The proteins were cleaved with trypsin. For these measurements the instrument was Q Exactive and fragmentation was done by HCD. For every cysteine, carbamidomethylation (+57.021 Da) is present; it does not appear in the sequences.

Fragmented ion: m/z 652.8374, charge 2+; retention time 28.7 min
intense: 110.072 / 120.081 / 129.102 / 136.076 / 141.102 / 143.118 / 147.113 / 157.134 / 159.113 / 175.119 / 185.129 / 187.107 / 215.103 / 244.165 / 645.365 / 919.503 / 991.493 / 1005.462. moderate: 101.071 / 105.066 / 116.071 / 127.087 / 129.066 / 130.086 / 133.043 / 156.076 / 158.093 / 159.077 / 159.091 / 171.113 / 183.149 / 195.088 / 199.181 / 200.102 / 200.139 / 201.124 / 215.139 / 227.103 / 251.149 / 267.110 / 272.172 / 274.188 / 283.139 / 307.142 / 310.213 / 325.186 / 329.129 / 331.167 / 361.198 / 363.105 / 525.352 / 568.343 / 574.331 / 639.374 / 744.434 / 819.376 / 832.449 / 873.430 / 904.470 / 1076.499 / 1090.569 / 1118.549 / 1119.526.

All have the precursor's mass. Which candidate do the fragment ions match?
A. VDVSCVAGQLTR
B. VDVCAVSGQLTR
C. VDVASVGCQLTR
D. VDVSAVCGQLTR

Choice A, VDVSCVAGQLTR. Matches (b and y ions) = 8 for A, 5 for B, 4 for C and 6 for D.

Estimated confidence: 99%
Annotated peaks: y1 +R 175.119, y5 574.331, y6 +A 645.365, y7 +V 744.434, y8 +C 904.470, y9 +S 991.493, y10 +V 1090.569, b2 +VD 215.103, y1-17 158.093, a2 187.107, imm Q 101.071, imm C(cam) 133.043